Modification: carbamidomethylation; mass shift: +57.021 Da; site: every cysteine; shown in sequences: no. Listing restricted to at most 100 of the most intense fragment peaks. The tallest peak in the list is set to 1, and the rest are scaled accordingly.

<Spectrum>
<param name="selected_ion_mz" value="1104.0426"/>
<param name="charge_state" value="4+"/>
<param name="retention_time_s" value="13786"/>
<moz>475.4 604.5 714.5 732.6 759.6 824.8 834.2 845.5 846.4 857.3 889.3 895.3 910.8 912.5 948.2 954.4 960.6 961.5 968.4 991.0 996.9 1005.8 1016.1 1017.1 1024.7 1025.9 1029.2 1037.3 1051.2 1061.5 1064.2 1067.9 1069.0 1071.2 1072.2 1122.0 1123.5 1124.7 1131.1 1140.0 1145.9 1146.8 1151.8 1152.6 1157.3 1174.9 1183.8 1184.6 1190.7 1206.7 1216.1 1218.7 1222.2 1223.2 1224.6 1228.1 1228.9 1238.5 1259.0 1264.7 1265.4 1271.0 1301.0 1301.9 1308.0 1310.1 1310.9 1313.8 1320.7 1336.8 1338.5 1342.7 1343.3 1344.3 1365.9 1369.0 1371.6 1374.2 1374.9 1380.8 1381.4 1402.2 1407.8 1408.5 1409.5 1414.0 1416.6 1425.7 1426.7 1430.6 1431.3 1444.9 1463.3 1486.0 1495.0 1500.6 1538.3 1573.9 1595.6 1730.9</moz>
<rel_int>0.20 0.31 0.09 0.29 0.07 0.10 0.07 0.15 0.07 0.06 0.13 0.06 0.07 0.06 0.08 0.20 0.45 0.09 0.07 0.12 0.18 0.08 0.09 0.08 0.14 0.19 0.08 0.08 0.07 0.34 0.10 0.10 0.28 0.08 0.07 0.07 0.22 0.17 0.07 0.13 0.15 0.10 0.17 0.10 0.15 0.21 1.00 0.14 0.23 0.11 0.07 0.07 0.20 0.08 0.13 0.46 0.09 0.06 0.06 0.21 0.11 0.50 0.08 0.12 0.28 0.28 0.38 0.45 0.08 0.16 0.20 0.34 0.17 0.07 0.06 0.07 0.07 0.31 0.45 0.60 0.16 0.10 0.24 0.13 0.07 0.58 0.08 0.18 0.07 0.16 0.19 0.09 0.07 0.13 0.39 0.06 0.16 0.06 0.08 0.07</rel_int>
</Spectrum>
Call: STLM(+15.99)DTLFNTKFEGEPATHTQPGVQLQSNTYDLQESNVR (prob. 98%)
Modified residues: oxidation on M4
Monoisotopic mass: 4412.0867 Da
Mass error: +12.4 ppm
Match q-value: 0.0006
Protein's organism: Homo sapiens
Neutral mass: 4412.141 Da
Stretches of unproven order: S1-L3, M4-E15, P16-Q21, P22-V24, T30-Y31, S36-N37
Annotated peaks:
* 475.4 = y4+
* 604.5 = y5+
* 714.5 = y6-H2O+
* 732.6 = y6+
* 834.2 = y14++
* 845.5 = y7+
* 846.4 = y7+ isotope
* 954.4 = b26+++
* 960.6 = y8+
* 961.5 = y8+ isotope
* 1024.7 = y18++
* 1064.2 = b29+++
* 1123.5 = y9+ or b10-NH3+
* 1174.9 = b21-H2O++
* 1183.8 = b21++
* 1206.7 = y10-H2O+
* 1224.6 = y10+
* 1228.1 = b33+++
* 1271.0 = b34+++
* 1310.1 = b24++
* 1313.8 = b35+++
* 1320.7 = y11-H2O+
* 1338.5 = y11+
* 1371.6 = y36+++
* 1374.2 = b25++
* 1380.8 = b37+++
* 1414.0 = b38+++
* 1425.7 = y12+
* 1426.7 = y12+ isotope
* 1486.0 = b27-H2O++
* 1495.0 = b27++
* 1538.3 = b28++
* 1595.6 = b29++
* 1730.9 = b15+

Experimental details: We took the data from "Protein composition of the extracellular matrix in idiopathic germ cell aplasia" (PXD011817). The sample comes from Homo sapiens. OCT-embedded testis decellularized; ECM solubilized in urea/thiourea/CHAPS/Zwittergent, FASP tryptic digestion, C18 StageTip desalting; nanoLC (EasyLC) on LTQ-Orbitrap, label-free MaxQuant LFQ quantification. Experimental condition: material: testis decellularized extracellular matrix; clinical group: idiopathic non-obstructive azoospermia; extract: urea/thiourea/CHAPS/Zwittergent solubilized ECM proteins, tryptic FASP digest. Digestion enzyme: trypsin. The mass spectrometer used for acquisition was LTQ Orbitrap. Fragment masses are of low resolution, good to about 0.5 m/z.